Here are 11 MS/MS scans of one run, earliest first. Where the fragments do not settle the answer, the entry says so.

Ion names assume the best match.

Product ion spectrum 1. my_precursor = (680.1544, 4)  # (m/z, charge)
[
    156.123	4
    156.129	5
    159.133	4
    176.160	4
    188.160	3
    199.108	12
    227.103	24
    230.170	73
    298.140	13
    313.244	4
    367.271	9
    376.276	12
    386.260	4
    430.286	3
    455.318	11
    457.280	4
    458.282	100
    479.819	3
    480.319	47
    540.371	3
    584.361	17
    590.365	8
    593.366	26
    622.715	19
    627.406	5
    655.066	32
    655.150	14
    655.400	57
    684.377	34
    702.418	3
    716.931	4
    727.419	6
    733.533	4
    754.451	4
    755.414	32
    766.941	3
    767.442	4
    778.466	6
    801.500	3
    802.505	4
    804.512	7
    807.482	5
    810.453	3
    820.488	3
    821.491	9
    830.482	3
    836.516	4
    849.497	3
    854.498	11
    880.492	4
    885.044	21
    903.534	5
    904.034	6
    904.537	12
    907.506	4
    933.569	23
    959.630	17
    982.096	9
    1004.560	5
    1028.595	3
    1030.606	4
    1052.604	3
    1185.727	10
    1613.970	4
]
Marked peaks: {"199.108": "int. PE-CO", "227.103": "int. PE", "230.170": "tag ion", "298.140": "int. PEA", "367.271": "y2 2+", "376.276": "y1", "430.286": "a1", "455.318": "int. PK[TMT6plex]", "458.282": "b1", "480.319": "y4 2+", "584.361": "y6-H2O 2+", "590.365": "y9 3+", "593.366": "y6 2+", "622.715": "y10 3+", "655.066": "y11 3+", "655.400": "y11 3+ isotope", "684.377": "b3", "702.418": "b8 2+", "727.419": "a4", "733.533": "y2", "755.414": "b4", "766.941": "b9 2+", "767.442": "b9 2+ isotope", "778.466": "int. PPPK[TMT6plex]E", "810.453": "int. PK[TMT6plex]EPE", "836.516": "y8 2+", "885.044": "y9 2+", "907.506": "int. PPK[TMT6plex]EPE", "933.569": "y10 2+", "959.630": "y4", "982.096": "y11 2+", "1185.727": "y6"}
Likeliest peptide: [TMT6plex]-K[Succinyl]PEAPPPK[TMT6plex]EPEPEK[TMT6plex]K[TMT6plex]
Assignment confidence: probable, 90%

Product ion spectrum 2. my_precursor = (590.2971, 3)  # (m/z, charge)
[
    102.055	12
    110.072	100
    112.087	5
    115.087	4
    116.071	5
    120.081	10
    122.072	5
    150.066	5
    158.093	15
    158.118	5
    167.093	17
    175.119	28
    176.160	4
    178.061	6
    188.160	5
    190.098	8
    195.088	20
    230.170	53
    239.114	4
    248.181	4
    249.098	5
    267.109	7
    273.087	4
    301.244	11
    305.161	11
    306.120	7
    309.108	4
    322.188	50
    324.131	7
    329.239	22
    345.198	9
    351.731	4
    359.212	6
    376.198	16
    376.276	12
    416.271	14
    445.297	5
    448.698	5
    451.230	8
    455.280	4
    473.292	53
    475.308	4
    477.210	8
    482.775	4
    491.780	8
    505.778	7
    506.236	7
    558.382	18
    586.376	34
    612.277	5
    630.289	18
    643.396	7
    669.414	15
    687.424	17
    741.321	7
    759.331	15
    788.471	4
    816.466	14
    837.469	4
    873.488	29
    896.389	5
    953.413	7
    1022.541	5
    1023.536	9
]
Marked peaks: none
Likeliest peptide: none found

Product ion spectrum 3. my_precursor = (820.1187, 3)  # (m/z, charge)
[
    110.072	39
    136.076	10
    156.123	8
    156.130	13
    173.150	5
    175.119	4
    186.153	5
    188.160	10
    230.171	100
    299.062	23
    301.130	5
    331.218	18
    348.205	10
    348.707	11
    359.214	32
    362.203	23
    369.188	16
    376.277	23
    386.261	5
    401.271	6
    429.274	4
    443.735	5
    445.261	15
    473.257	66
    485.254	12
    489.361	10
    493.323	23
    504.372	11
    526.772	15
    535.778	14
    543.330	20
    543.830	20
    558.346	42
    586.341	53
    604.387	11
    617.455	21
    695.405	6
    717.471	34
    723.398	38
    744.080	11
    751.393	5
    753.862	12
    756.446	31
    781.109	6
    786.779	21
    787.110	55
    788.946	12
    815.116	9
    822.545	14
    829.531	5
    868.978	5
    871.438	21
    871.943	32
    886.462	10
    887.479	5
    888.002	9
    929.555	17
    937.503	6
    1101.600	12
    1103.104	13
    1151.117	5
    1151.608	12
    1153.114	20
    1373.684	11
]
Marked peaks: {"110.072": "immonium H", "136.076": "immonium Y", "230.171": "tag ion", "301.130": "int. HY", "331.218": "a1", "359.214": "b1", "362.203": "b4 2+", "369.188": "int. DRP", "376.277": "y1", "443.735": "b5 2+", "445.261": "a2", "473.257": "b2", "485.254": "b6-H2O 2+", "535.778": "b7-H2O 2+", "543.330": "y6 2+", "543.830": "y6 2+ isotope", "558.346": "a3", "586.341": "b3", "604.387": "y2", "695.405": "a4", "717.471": "y3", "723.398": "b4", "871.438": "b13 2+", "871.943": "b13 2+ isotope", "886.462": "b5", "929.555": "y5", "1373.684": "b10"}
Likeliest peptide: [TMT6plex]-ENLHYTTVADRPDIK[Succinyl]K[TMT6plex]
Assignment confidence: probable, 90%

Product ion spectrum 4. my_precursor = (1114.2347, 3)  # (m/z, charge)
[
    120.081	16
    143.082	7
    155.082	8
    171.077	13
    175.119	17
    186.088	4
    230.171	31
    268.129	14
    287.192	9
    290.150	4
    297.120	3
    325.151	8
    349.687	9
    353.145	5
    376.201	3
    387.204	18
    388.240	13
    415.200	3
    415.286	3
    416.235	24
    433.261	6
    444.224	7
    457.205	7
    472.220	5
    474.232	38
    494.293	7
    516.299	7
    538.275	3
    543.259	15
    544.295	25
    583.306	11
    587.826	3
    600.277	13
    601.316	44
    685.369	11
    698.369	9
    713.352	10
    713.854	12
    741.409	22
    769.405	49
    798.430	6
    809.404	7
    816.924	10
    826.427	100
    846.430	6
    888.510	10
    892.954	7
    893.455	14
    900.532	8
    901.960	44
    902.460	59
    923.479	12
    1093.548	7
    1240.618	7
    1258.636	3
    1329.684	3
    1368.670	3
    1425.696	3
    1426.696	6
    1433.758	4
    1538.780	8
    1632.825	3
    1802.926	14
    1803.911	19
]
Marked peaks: {"120.081": "immonium F", "143.082": "int. P[Oxidation]G-CO", "155.082": "int. GP", "171.077": "int. P[Oxidation]G", "175.119": "y1", "186.088": "int. QG", "230.171": "tag ion", "268.129": "int. GPP[Oxidation]", "287.192": "b1", "325.151": "int. GPP[Oxidation]G", "388.240": "a2", "415.200": "int. PP[Oxidation]GF", "415.286": "int. GK[TMT6plex]", "416.235": "b2", "457.205": "y4-NH3", "474.232": "y4", "494.293": "y7 2+", "516.299": "a3", "543.259": "int. PP[Oxidation]GFQ", "544.295": "b3", "583.306": "b4-H2O", "600.277": "int. PP[Oxidation]GFQG", "601.316": "b4", "698.369": "b5", "741.409": "a6", "769.405": "b6", "798.430": "a7", "809.404": "b7-NH3", "816.924": "y14 2+", "826.427": "b7", "888.510": "y6", "892.954": "y16-H2O 2+", "893.455": "y16-H2O 2+ isotope", "901.960": "y16 2+", "902.460": "y16 2+ isotope", "923.479": "b8", "1093.548": "b10", "1240.618": "b11", "1368.670": "b12", "1425.696": "b13", "1538.780": "b14"}
Likeliest peptide: [TMT6plex]-GEQGPAGPP[Oxidation]GFQGLP[Oxidation]GP[Oxidation]SGTTGEVGK[TMT6plex]P[Oxidation]GER
Assignment confidence: favoured, 75%

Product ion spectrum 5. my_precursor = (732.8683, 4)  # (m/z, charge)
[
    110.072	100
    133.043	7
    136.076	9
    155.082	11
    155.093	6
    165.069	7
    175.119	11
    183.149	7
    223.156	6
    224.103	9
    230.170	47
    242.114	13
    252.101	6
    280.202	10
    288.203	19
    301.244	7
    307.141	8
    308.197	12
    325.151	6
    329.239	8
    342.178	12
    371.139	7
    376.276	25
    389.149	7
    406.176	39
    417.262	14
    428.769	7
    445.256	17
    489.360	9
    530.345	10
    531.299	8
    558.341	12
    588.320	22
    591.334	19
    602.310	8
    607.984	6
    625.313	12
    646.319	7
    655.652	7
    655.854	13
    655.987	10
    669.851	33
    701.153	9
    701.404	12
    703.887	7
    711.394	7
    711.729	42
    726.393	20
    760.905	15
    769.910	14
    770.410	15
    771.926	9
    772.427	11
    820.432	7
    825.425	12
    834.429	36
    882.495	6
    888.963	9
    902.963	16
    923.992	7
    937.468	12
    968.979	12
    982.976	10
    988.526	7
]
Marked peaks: none
Likeliest peptide: unknown

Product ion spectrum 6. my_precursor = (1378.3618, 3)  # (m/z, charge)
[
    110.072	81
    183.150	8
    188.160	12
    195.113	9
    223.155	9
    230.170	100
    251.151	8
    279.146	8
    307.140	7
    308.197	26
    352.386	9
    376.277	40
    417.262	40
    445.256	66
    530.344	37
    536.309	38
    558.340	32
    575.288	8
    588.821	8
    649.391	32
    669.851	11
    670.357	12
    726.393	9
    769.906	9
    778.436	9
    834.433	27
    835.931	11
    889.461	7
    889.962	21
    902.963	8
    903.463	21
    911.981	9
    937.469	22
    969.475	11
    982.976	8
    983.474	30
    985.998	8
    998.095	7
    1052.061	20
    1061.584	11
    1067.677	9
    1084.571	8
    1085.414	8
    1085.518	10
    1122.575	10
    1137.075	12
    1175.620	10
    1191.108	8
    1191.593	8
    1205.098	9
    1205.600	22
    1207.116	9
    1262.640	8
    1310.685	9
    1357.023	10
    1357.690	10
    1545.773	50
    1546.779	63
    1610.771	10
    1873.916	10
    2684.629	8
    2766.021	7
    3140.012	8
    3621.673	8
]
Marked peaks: {"110.072": "immonium H", "230.170": "tag ion", "308.197": "int. PPL", "376.277": "y1", "445.256": "int. PPLH", "536.309": "y2", "558.340": "int. PPLHI", "575.288": "b3", "649.391": "y3", "669.851": "b7 2+", "670.357": "b7 2+ isotope", "726.393": "b8 2+", "769.906": "b9 2+", "778.436": "y4", "834.433": "b10 2+", "889.461": "y5-NH3", "902.963": "b11 2+", "903.463": "b11 2+ isotope", "982.976": "b12 2+", "983.474": "b12 2+ isotope", "1061.584": "b5", "1175.620": "b6", "1205.098": "b16 2+", "1205.600": "b16 2+ isotope"}
Likeliest peptide: [TMT6plex]-ESEK[TMT6plex]ENYLSEHC[Carbamidomethyl]PPLHIP[Oxidation]GSMSEVQELC[Carbamidomethyl]K[TMT6plex] selected as M+2
Assignment confidence: favoured, 65%
Alternatives: [TMT6plex]-ESEK[TMT6plex]ENYLSEHC[Carbamidomethyl]PPLHIPGSM[Oxidation]SEVQELC[Carbamidomethyl]K[TMT6plex] selected as M+2, outside chance, 30%

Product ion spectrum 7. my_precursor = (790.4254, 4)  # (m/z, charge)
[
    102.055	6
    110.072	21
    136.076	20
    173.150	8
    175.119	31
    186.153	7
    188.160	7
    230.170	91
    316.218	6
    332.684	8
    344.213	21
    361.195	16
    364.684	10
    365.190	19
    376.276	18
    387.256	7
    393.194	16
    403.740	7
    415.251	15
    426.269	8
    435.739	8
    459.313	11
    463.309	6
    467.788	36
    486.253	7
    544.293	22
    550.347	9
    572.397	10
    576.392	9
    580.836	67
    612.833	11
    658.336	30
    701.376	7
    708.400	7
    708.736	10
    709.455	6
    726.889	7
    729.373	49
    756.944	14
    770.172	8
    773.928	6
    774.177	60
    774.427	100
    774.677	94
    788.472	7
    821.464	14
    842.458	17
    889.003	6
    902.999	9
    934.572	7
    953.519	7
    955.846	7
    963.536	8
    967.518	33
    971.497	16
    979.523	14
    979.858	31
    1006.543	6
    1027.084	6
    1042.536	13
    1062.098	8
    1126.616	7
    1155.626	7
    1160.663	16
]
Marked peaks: {"102.055": "immonium E", "136.076": "immonium Y", "175.119": "y1", "230.170": "tag ion", "316.218": "a1", "344.213": "b1", "387.256": "a2", "415.251": "b2", "426.269": "y5 2+", "544.293": "b3", "580.836": "y8-CH4SO 2+", "612.833": "y8 2+", "658.336": "b4", "701.376": "a5", "729.373": "b5", "756.944": "b10 2+", "774.177": "precursor-CH4SO 4+", "774.427": "precursor-CH4SO 4+ isotope", "774.677": "precursor-CH4SO 4+ 2nd isotope", "821.464": "b11 2+", "842.458": "b6", "902.999": "b12 2+", "934.572": "y6-CH4SO", "967.518": "b13 2+", "971.497": "b7", "1042.536": "b8", "1155.626": "b9", "1160.663": "y8-CH4SO"}
Likeliest peptide: [TMT6plex]-NAENAIEALK[TMT6plex]EYEPEM[Oxidation]GK[TMT6plex]VYR selected as M+1
Assignment confidence: probable, 90%
Alternatives: [TMT6plex]-NAENAIEALK[TMT6plex]EYEP[Oxidation]EMGK[TMT6plex]VYR selected as M+1, outside chance, 5%

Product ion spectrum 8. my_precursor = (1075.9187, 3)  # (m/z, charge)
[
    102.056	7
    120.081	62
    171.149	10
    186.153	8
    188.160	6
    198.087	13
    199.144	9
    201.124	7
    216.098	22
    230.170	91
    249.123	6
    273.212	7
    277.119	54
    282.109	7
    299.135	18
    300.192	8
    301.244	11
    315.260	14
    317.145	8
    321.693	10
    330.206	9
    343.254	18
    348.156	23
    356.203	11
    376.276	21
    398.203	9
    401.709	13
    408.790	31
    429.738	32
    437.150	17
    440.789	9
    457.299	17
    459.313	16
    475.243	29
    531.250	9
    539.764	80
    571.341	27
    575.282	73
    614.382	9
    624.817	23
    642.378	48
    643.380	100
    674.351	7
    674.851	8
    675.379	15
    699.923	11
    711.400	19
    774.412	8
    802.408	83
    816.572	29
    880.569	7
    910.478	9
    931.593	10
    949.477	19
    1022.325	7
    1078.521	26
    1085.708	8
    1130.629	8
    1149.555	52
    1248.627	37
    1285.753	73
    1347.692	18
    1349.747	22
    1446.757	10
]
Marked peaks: {"102.056": "immonium E", "120.081": "immonium F", "230.170": "tag ion", "299.135": "int. TNT-H2O", "300.192": "int. VVT", "315.260": "a1", "317.145": "int. TNT", "343.254": "b1", "348.156": "int. FEA", "376.276": "y1", "408.790": "y3-CH4SO 2+", "437.150": "int. C[Carbamidomethyl]FE", "440.789": "y3 2+", "457.299": "b2", "459.313": "y2-CH4SO", "571.341": "b3", "614.382": "a4", "642.378": "b4", "643.380": "y7-CH4SO 2+", "675.379": "y7 2+", "774.412": "a5", "802.408": "b5", "816.572": "y3-CH4SO", "880.569": "y3", "931.593": "y4-CH4SO", "949.477": "b6", "1078.521": "b7", "1149.555": "b8", "1248.627": "b9", "1285.753": "y7-CH4SO", "1347.692": "b10", "1349.747": "y7", "1446.757": "b11"}
Likeliest peptide: [TMT6plex]-INNAC[Carbamidomethyl]FEAVVVTNTIPQEDK[TMT6plex]M[Oxidation]K[TMT6plex] selected as M+1
Assignment confidence: secure, 98%

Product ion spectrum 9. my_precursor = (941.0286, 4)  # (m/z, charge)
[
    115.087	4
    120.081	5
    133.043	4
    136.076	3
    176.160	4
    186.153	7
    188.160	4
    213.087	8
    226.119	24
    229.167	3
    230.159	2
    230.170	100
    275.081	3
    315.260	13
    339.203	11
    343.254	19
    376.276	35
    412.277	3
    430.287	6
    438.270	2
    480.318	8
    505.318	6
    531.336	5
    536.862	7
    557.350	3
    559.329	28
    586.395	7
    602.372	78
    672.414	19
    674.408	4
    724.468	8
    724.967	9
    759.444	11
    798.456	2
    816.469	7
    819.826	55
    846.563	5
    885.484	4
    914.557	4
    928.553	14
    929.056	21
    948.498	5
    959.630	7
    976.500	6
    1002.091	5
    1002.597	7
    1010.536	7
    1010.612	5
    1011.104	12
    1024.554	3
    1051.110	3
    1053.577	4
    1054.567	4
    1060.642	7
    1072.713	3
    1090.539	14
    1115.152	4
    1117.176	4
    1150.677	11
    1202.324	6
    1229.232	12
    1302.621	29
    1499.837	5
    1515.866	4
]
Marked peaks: {"120.081": "immonium F", "133.043": "immonium C(cam)", "136.076": "immonium Y", "213.087": "int. PD", "226.119": "int. PQ", "230.170": "tag ion", "275.081": "int. C[Carbamidomethyl]N", "315.260": "a1", "339.203": "int. PQI", "343.254": "b1", "376.276": "y1", "412.277": "b2-H2O", "430.287": "b2", "438.270": "int. PQIV", "480.318": "y4 2+", "505.318": "y2", "531.336": "a3", "536.862": "y5 2+", "559.329": "b3", "586.395": "y6 2+", "602.372": "y3", "672.414": "b4", "724.468": "y8 2+", "724.967": "y8 2+ isotope", "759.444": "b5", "798.456": "b6-H2O", "816.469": "b6", "819.826": "y17 3+", "948.498": "a7", "959.630": "y4", "976.500": "b7", "1002.091": "y13-NH3 2+", "1002.597": "y13-NH3 2+ isotope", "1010.612": "y13 2+", "1072.713": "y5", "1090.539": "b8", "1229.232": "y17 2+", "1302.621": "b10"}
Likeliest peptide: [TMT6plex]-ISELSGC[Carbamidomethyl]NPDPQIVPFRGDYLVLK[TMT6plex]PEK[TMT6plex] selected as M+2
Assignment confidence: secure, 99%

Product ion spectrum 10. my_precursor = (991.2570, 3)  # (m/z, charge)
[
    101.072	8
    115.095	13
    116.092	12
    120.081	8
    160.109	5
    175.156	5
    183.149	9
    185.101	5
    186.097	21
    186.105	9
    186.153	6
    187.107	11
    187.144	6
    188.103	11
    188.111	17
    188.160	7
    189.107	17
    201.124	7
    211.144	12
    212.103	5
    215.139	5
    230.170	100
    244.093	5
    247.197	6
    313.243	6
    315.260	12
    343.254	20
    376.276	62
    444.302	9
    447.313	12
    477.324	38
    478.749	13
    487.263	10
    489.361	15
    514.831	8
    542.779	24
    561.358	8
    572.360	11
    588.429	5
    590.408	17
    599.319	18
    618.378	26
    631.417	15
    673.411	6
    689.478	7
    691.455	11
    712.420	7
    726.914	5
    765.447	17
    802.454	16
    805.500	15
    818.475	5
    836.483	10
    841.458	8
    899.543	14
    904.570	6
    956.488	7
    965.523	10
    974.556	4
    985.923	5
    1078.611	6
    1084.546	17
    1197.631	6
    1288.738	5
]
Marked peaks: {"101.072": "immonium Q", "230.170": "tag ion", "315.260": "a1", "343.254": "b1", "376.276": "y1", "444.302": "b2", "489.361": "y2", "572.360": "b3", "588.429": "y3", "673.411": "b4", "689.478": "y4", "802.454": "b5", "899.543": "b12 2+"}
Likeliest peptide: [TMT6plex]-LTQTEPVTLIK[TMT6plex]DIEN[Deamidated]QTVLK[TMT6plex]
Assignment confidence: uncertain, 40%
Alternatives: [TMT6plex]-LTQTEPVTLIK[TMT6plex]DIENQTVLK[TMT6plex] selected as M+1, outside chance, 25%; [TMT6plex]-LTQTEPVTLIK[TMT6plex]DIENQ[Deamidated]TVLK[TMT6plex], outside chance, 20%

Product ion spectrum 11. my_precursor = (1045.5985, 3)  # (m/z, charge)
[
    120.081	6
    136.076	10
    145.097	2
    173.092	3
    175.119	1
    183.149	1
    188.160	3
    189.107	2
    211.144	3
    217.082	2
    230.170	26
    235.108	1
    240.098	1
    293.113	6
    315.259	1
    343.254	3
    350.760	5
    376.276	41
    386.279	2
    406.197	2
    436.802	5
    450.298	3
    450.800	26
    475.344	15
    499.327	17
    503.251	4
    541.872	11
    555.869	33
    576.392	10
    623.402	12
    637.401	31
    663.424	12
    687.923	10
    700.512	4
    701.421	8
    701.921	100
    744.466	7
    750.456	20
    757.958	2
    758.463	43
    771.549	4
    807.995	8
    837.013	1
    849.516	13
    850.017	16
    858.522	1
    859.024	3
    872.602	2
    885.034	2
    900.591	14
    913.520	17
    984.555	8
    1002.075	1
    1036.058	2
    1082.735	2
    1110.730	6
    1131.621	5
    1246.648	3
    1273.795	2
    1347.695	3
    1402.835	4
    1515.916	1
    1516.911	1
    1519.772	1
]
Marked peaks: {"120.081": "immonium F", "136.076": "immonium Y", "145.097": "int. TA-CO", "173.092": "int. TA", "183.149": "int. PL-CO", "211.144": "int. PL", "217.082": "int. TD", "230.170": "tag ion", "235.108": "int. AY", "293.113": "int. YE", "315.259": "a1", "343.254": "b1", "350.760": "b2 2+", "376.276": "y1", "386.279": "b3 2+", "406.197": "int. LYE", "450.800": "b4 2+", "475.344": "y2", "499.327": "b5 2+", "503.251": "int. EPLY", "555.869": "b6 2+", "576.392": "y3", "637.401": "b7 2+", "663.424": "y4", "700.512": "b2", "701.921": "b8 2+", "750.456": "y5", "758.463": "b9 2+", "771.549": "b3", "807.995": "b10 2+", "849.516": "b11-H2O 2+", "850.017": "b11-H2O 2+ isotope", "858.522": "b11 2+", "859.024": "b11 2+ isotope", "872.602": "a4", "885.034": "b12-H2O 2+", "900.591": "b4", "913.520": "y6", "984.555": "y7", "1002.075": "b14 2+", "1082.735": "a6", "1110.730": "b6", "1131.621": "y8", "1246.648": "y9", "1273.795": "b7", "1347.695": "y10", "1402.835": "b8", "1515.916": "b9", "1516.911": "b9 isotope", "1519.772": "y12"}
Likeliest peptide: [TMT6plex]-IK[TMT6plex]AEPLYELVTATDFAYSSTVK[TMT6plex] selected as M+1
Assignment confidence: secure, 99%

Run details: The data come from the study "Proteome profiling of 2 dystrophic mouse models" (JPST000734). Source species: Mus musculus. The sample: strain: C57BL/6 background; material: tibialis anterior muscle; health: mixed: healthy and Duchenne muscular dystrophy models; time: 16 weeks of age; multiplexed genotypes: wild type, mdx, mdx52 (3 mice each); fraction: IEF fraction 65. Protein digestion was performed with trypsin. Run on Q Exactive, fragmented with HCD.